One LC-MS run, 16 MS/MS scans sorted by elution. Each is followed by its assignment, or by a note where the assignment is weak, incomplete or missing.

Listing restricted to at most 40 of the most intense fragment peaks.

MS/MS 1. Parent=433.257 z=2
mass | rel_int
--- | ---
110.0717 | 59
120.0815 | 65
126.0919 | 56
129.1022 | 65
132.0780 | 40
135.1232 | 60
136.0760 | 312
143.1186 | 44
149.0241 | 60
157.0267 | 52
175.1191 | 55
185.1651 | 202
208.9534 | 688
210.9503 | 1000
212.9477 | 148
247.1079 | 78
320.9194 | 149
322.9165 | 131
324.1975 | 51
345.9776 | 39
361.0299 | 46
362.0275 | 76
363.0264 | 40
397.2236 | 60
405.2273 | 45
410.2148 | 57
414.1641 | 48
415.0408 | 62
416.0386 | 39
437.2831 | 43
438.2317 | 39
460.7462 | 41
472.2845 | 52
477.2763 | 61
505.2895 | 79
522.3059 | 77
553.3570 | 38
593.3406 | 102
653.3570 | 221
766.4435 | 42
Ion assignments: 135.1232 = y1-H2O | 185.1651 = a2 | 324.1975 = y3 | 437.2831 = y4 | 653.3570 = y6 | 766.4435 = y7
Proposed sequence: VISELNGK(+6.02) (prob. 0.75)
Measured neutral mass: 864.499 Da

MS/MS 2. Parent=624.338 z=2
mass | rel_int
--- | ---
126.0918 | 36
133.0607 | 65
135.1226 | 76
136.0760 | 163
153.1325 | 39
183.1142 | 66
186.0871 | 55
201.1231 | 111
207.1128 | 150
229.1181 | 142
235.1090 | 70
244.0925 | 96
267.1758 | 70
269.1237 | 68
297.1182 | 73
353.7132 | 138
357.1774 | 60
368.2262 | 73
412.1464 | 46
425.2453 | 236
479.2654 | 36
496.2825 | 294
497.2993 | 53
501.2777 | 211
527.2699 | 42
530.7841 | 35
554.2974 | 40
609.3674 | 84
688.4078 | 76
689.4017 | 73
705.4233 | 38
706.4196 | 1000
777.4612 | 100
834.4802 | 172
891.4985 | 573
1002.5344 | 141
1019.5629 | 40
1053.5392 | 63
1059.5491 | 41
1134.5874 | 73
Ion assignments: 135.1226 = y1-H2O | 153.1325 = y1 | 186.0871 = int. QG | 201.1231 = a2 | 229.1181 = b2 | 244.0925 = int. DQ | 267.1758 = y2 | 353.7132 = y7++ | 357.1774 = b3 | 368.2262 = y3 | 425.2453 = y4 | 496.2825 = y5 | 501.2777 = y11-H2O++ | 554.2974 = int. PLAGTN | 609.3674 = y6 | 688.4078 = y7-H2O | 706.4196 = y7 | 777.4612 = y8 | 834.4802 = y9 | 891.4985 = y10 | 1002.5344 = y11-NH3 | 1019.5629 = y11 | 1134.5874 = y12
Proposed sequence: LDQGGAPLAGTNK(+6.02) (prob. 0.99)
Elemental formula: C46[13C]6H88N16O19
Calculated monoisotopic mass: 1246.6613 Da
Protein: Fructose-bisphosphate aldolase B (Aldob, Q91Y97)
Measured neutral mass: 1246.661 Da

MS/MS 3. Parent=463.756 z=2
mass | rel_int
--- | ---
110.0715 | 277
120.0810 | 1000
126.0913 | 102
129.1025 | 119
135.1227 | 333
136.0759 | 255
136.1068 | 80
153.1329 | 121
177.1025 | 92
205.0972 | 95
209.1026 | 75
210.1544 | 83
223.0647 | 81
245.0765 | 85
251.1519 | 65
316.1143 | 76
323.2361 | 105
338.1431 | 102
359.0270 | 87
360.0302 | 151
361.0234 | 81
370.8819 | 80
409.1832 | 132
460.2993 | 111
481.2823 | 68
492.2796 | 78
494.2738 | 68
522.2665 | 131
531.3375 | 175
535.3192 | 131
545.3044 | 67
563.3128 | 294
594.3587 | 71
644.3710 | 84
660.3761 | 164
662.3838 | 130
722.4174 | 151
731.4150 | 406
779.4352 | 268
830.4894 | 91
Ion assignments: 120.0810 = Imm-F | 135.1227 = y1-H2O | 136.1068 = y1-NH3 | 153.1329 = y1 | 177.1025 = a2 | 205.0972 = b2 | 594.3587 = y6 | 722.4174 = y8 | 779.4352 = y9
Proposed sequence: FGGALDAAAK(+6.02) (prob. 0.80)
Measured neutral mass: 925.497 Da

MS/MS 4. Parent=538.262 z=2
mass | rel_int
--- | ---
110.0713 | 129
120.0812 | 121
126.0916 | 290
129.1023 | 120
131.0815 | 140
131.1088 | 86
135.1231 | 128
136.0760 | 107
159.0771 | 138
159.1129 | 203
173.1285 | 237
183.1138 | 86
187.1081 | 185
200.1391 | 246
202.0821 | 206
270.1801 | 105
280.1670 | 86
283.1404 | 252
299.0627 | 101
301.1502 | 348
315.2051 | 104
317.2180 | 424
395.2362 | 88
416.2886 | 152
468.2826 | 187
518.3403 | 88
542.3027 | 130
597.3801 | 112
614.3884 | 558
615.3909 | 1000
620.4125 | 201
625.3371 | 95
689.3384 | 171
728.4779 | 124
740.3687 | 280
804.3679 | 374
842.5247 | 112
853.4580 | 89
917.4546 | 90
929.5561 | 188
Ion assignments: 120.0812 = Imm-F | 131.0815 = a2 | 135.1231 = y1-H2O | 159.0771 = b2 | 395.2362 = y3 | 542.3027 = y4 | 689.3384 = y5 | 740.3687 = y6-CH4SO | 804.3679 = y6 | 853.4580 = y7-CH4SO | 917.4546 = y7
Proposed sequence: ASLDM(+15.99)FNQK(+6.02) (prob. 0.99)
Elemental formula: C39[13C]6H72N12O16S
Calculated monoisotopic mass: 1074.5111 Da
Protein: Hydroxymethylglutaryl-CoA synthase, mitochondrial (Hmgcs2, P54869)
Measured neutral mass: 1074.509 Da

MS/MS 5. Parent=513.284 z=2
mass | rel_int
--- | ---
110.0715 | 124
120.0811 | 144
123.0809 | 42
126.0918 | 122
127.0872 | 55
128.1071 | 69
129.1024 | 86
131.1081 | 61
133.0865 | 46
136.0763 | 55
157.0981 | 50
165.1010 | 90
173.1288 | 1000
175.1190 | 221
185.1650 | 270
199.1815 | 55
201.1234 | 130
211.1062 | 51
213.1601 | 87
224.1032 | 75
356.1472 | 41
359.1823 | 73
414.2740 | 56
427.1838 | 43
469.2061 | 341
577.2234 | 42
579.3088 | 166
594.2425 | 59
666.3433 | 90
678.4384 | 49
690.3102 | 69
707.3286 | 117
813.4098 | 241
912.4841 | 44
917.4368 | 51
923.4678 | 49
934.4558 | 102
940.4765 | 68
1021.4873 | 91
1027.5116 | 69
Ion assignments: 120.0811 = Imm-F | 185.1650 = a2 | 213.1601 = b2 | 356.1472 = int. PEE | 427.1838 = int. PEEA | 579.3088 = y5 | 666.3433 = y6 | 813.4098 = y7 | 912.4841 = y8
Proposed sequence: IVFSPEEAK(+6.02) (prob. 0.99)
Elemental formula: C41[13C]6H74N10O15
Calculated monoisotopic mass: 1024.5536 Da
Protein: Succinate--CoA ligase [ADP-forming] subunit beta, mitochondrial (Sucla2, Q9Z2I9)
Measured neutral mass: 1024.553 Da

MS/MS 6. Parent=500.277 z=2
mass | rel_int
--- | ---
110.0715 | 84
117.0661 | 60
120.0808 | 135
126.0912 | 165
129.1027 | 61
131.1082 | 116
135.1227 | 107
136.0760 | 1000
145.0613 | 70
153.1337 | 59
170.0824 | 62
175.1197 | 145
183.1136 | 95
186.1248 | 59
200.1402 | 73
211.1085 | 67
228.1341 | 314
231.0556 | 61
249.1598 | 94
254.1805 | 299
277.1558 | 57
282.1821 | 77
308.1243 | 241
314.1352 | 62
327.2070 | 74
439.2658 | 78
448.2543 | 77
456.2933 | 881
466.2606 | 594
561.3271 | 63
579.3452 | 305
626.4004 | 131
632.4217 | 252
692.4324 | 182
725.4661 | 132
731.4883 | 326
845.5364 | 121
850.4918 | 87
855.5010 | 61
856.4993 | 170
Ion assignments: 117.0661 = a2 | 135.1227 = y1-H2O | 136.0760 = Imm-Y | 145.0613 = b2 | 153.1337 = y1 | 249.1598 = int. YL-CO | 254.1805 = y2 | 277.1558 = int. YL | 308.1243 = b3 | 314.1352 = int. PDT | 448.2543 = y4-H2O | 466.2606 = y4 | 561.3271 = y5-H2O | 579.3452 = y5 | 692.4324 = y6 | 855.5010 = y7
Proposed sequence: SGYLLPDTK(+6.02) (prob. 0.99)
Elemental formula: C39[13C]6H72N10O15
Calculated monoisotopic mass: 998.5380 Da
Protein: Endoplasmin (Hsp90b1, P08113)
Measured neutral mass: 998.539 Da

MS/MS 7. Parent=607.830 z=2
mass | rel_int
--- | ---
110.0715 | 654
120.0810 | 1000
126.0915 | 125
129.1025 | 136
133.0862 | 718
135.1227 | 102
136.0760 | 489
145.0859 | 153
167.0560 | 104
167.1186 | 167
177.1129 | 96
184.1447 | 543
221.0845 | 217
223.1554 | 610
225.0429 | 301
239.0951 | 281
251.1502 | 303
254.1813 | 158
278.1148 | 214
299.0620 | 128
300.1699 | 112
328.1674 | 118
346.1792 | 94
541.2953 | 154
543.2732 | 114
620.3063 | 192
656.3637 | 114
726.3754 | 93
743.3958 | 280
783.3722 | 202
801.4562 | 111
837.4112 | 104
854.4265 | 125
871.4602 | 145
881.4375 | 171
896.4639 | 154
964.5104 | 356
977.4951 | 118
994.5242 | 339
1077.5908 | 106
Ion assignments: 110.0715 = Imm-H | 120.0810 = Imm-F | 135.1227 = y1-H2O | 136.0760 = Imm-Y | 223.1554 = a2 | 251.1502 = b2 | 254.1813 = y2 | 541.2953 = y5 | 543.2732 = b4-H2O | 656.3637 = b5-H2O | 801.4562 = y7 | 964.5104 = y8 | 1077.5908 = y9
Proposed sequence: HIYFITGETK(+6.02) (prob. 0.99)
Elemental formula: C51[13C]6H85N13O16
Calculated monoisotopic mass: 1213.6439 Da
Protein: Heat shock protein HSP 90-alpha (Hsp90aa1, P07901)
Measured neutral mass: 1213.645 Da

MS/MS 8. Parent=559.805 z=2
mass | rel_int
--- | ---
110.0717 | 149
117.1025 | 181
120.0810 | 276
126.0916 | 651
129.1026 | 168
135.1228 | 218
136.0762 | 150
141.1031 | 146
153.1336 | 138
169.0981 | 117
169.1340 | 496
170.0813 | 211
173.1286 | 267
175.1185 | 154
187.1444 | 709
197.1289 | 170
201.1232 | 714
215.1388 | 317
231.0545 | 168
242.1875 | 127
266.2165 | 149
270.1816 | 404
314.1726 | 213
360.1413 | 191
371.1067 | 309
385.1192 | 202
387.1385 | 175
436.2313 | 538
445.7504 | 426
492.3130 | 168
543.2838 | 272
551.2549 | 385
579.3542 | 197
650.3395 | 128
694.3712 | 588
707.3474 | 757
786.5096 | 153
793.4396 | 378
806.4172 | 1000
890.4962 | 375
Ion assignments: 135.1228 = y1-H2O | 153.1336 = y1 | 201.1232 = a2 | 266.2165 = y2 | 445.7504 = y8++ | 492.3130 = y4 | 694.3712 = y6 | 793.4396 = y7 | 890.4962 = y8
Proposed sequence: DIPVDSPELK(+6.02) (prob. 0.99)
Elemental formula: C43[13C]6H81N11O18
Calculated monoisotopic mass: 1117.5962 Da
Measured neutral mass: 1117.595 Da

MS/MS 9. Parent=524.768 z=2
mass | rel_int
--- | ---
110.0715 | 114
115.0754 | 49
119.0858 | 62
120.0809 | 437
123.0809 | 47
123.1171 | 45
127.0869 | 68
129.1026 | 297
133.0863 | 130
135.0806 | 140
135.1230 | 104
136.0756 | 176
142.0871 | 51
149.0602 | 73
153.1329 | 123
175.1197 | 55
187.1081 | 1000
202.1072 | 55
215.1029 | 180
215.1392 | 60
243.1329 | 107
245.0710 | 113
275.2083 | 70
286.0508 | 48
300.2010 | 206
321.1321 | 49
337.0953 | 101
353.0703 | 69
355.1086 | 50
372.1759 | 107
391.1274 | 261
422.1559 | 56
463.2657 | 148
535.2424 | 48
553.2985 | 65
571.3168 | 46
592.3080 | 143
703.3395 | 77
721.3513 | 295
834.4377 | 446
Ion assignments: 120.0809 = Imm-F | 135.1230 = y1-H2O | 136.0756 = Imm-Y | 153.1329 = y1 | 187.1081 = a2 | 215.1029 = b2 | 215.1392 = int. IE-CO | 243.1329 = int. IE | 300.2010 = y2 | 372.1759 = int. IEE | 422.1559 = int. EEY | 463.2657 = y3 | 535.2424 = int. IEEY | 592.3080 = y4 | 703.3395 = y5-H2O | 721.3513 = y5 | 834.4377 = y6
Proposed sequence: DVIEEYFK(+6.02) (prob. 0.99)
Elemental formula: C43[13C]6H71N9O16
Calculated monoisotopic mass: 1047.5220 Da
Protein: Small ribosomal subunit protein eS12 (Rps12, P63323)
Measured neutral mass: 1047.521 Da

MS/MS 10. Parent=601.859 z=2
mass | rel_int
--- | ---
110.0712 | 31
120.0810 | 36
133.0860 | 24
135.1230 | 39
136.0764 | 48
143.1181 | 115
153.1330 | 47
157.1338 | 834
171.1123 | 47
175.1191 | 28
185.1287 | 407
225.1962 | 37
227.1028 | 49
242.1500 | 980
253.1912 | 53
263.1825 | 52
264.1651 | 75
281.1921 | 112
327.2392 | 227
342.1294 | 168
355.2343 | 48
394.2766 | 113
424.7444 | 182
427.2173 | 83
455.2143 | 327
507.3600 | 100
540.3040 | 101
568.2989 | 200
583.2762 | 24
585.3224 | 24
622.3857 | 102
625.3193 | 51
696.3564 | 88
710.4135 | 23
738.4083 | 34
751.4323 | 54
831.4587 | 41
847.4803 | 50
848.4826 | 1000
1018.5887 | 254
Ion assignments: 135.1230 = y1-H2O | 143.1181 = int. IG-CO | 153.1330 = y1 | 157.1338 = a2 | 171.1123 = int. IG | 185.1287 = b2 | 227.1028 = int. PE | 242.1500 = b3 | 263.1825 = y2-H2O | 264.1651 = y2-NH3 | 281.1921 = y2 | 327.2392 = a4 | 342.1294 = int. PED | 355.2343 = b4 | 394.2766 = y3 | 424.7444 = y7++ | 455.2143 = int. LPED | 507.3600 = y4 | 568.2989 = int. PEDLI | 622.3857 = y5 | 696.3564 = b7 | 751.4323 = y6 | 831.4587 = y7-NH3 | 848.4826 = y7 | 1018.5887 = y9
Proposed sequence: AIGLPEDLIQK(+6.02) (prob. 0.99)
Elemental formula: C48[13C]6H93N13O17
Calculated monoisotopic mass: 1201.7014 Da
Protein: Fatty acid-binding protein, liver (Fabp1, P12710)
Measured neutral mass: 1201.703 Da

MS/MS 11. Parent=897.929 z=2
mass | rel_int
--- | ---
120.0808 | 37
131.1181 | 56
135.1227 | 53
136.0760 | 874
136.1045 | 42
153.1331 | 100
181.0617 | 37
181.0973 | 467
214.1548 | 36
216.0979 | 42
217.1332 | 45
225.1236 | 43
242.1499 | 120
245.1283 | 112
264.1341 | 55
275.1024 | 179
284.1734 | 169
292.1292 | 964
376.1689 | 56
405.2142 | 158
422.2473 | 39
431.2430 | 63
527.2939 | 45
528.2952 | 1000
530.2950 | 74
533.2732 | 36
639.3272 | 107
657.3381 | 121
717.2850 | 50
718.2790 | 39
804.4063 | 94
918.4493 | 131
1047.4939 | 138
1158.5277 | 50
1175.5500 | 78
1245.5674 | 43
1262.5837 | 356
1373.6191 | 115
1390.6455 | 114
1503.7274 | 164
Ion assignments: 120.0808 = Imm-F | 135.1227 = y1-H2O | 136.0760 = Imm-Y | 136.1045 = y1-NH3 | 153.1331 = y1 | 214.1548 = int. QL-CO | 216.0979 = int. QS | 217.1332 = int. PF-CO | 242.1499 = int. QL | 245.1283 = int. PF | 264.1341 = a2 | 275.1024 = b2-NH3 | 284.1734 = y2 | 292.1292 = b2 | 376.1689 = int. PFM | 405.2142 = b3 | 431.2430 = y3 | 528.2952 = y4 | 533.2732 = b4 | 639.3272 = y5-H2O | 657.3381 = y5 | 804.4063 = y6 | 918.4493 = y7 | 1047.4939 = y8 | 1158.5277 = y9-NH3 | 1175.5500 = y9 | 1245.5674 = y10-NH3 | 1262.5837 = y10 | 1373.6191 = y11-NH3 | 1390.6455 = y11 | 1503.7274 = y12
Proposed sequence: YQLQSQENFEPFMK(+6.02) (prob. 0.99)
Elemental formula: C75[13C]6H117N19O25S
Calculated monoisotopic mass: 1793.8390 Da
Protein: Fatty acid-binding protein, liver (Fabp1, P12710)
Measured neutral mass: 1793.843 Da

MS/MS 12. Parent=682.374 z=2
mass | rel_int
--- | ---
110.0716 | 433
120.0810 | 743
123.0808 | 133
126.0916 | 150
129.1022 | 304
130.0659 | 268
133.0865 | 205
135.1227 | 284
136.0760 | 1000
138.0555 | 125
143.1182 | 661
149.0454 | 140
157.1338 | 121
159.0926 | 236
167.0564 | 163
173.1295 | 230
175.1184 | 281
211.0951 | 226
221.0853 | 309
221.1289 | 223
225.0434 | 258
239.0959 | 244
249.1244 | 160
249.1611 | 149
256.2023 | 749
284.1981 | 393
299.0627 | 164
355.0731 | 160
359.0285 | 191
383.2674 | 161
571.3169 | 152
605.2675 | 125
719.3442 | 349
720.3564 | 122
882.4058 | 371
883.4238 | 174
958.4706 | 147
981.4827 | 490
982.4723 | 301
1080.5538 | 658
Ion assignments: -
Proposed sequence: no reliable match
Measured neutral mass: 1362.733 Da

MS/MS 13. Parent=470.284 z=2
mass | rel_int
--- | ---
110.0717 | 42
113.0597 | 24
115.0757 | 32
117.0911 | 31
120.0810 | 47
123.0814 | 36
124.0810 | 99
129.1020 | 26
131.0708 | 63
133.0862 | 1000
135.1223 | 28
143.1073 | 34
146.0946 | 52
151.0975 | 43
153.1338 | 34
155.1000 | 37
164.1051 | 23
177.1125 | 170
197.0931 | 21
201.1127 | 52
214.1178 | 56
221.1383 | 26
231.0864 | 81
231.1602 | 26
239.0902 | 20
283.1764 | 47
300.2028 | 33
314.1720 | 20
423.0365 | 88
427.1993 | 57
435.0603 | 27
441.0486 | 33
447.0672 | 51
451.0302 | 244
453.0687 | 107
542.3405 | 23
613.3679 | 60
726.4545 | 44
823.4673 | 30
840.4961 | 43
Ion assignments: 120.0810 = Imm-F | 135.1223 = y1-H2O | 153.1338 = y1 | 197.0931 = b2-NH3 | 214.1178 = b2 | 283.1764 = y2-NH3 | 300.2028 = y2 | 613.3679 = y5 | 726.4545 = y6 | 823.4673 = y7-NH3 | 840.4961 = y7
Proposed sequence: VNLAELFK(+6.02) (prob. 0.90)
Elemental formula: C38[13C]6H72N10O12
Calculated monoisotopic mass: 938.5532 Da
Protein: Peroxiredoxin-5, mitochondrial (Prdx5, P99029)
Measured neutral mass: 938.553 Da

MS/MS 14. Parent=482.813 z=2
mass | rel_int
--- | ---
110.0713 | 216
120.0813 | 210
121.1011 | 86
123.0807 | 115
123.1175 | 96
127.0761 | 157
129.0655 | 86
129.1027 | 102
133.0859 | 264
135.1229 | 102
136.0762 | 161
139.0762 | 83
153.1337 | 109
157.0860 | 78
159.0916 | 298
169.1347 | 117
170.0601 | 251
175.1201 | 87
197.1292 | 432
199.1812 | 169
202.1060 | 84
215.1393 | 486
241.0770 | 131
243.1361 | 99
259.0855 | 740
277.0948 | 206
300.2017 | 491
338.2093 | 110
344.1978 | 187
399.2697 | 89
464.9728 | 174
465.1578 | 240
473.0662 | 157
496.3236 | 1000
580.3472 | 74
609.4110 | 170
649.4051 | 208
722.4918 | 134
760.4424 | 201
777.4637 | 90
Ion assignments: 120.0813 = Imm-F | 135.1229 = y1-H2O | 153.1337 = y1 | 215.1393 = a2 | 243.1361 = b2 | 300.2017 = y2 | 338.2093 = b3-H2O | 344.1978 = int. PVF | 399.2697 = y3 | 496.3236 = y4 | 609.4110 = y5 | 722.4918 = y6
Proposed sequence: EILIPVFK(+6.02) (prob. 0.99)
Elemental formula: C42[13C]6H79N9O11
Calculated monoisotopic mass: 963.6100 Da
Protein: ATP-citrate synthase (Acly, Q91V92)
Measured neutral mass: 963.611 Da

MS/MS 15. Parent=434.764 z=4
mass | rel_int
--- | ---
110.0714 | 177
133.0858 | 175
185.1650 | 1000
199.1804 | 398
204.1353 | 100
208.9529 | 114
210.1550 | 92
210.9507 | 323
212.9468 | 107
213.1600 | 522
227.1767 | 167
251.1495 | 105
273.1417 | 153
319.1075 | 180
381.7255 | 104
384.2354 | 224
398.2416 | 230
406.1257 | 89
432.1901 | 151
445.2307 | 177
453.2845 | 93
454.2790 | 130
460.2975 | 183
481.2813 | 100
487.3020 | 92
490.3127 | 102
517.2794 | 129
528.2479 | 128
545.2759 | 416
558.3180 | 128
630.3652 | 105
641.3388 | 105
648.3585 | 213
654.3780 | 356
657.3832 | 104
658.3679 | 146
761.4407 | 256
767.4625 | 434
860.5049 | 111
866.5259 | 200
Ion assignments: 110.0714 = Imm-H | 185.1650 = int. IV-CO | 199.1804 = a2 | 210.1550 = y2 | 213.1600 = int. IV | 227.1767 = b2 | 251.1495 = int. HL | 319.1075 = int. GNM(+15.99) | 384.2354 = y7++ | 398.2416 = b4 | 432.1901 = int. LGNM(+15.99) | 445.2307 = int. LGHH | 460.2975 = y4 | 481.2813 = b5-CH4SO | 490.3127 = y9++ | 517.2794 = a5 | 528.2479 = b5-NH3 | 545.2759 = b5 | 630.3652 = b12-NH3++ | 641.3388 = b6-NH3 | 654.3780 = y6 | 658.3679 = b6 | 767.4625 = y7 | 866.5259 = y8
Proposed sequence: LLGNM(+15.99)IVIVLGHHLGK(+6.02) (prob. 0.99)
Elemental formula: C73[13C]6H136N22O19S
Calculated monoisotopic mass: 1735.0274 Da
Measured neutral mass: 1735.027 Da

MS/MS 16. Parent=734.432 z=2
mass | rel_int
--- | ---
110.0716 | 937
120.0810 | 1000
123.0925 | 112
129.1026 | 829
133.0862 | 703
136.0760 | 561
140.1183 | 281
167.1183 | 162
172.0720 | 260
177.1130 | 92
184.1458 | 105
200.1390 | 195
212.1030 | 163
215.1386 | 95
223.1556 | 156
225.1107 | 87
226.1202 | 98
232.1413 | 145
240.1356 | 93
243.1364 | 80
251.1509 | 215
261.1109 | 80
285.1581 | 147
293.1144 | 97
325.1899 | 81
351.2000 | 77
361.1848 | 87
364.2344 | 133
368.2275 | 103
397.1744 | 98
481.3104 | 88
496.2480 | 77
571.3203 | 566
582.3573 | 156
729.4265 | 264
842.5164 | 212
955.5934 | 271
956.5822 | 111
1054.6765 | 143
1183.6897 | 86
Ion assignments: 120.0810 = Imm-F | 172.0720 = b2 | 285.1581 = b3 | 351.2000 = y3-NH3 | 368.2275 = y3 | 397.1744 = b4-NH3 | 481.3104 = y4 | 496.2480 = b5-NH3 | 582.3573 = y5 | 729.4265 = y6 | 842.5164 = y7 | 955.5934 = y8 | 1054.6765 = y9 | 1183.6897 = y10
Proposed sequence: GNLEVLLFTIQSK(+6.02) (prob. 0.99)
Elemental formula: C61[13C]6H112N16O20
Calculated monoisotopic mass: 1466.8440 Da
Measured neutral mass: 1466.849 Da

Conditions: Taxonomy: Mus musculus. Liver extracts in 8 M urea with inhibitors, mixed with heavy SILAC reference, reduced, alkylated, LysC/trypsin digested, HLB desalted; anti-malonyl-lysine immunoaffinity enrichment; nanoLC C18 90-min gradient on Orbitrap Exploris 480. Recorded for this sample: material: liver; genotype: Acsf3 knockdown (sh-Acsf3); time: 21 hour; extract: anti-malonyl-lysine antibody enrichment; spike-in: heavy SILAC liver reference mix. For digestion, trypsin was used. Precursors were fragmented using HCD; instrument: Orbitrap Exploris 480.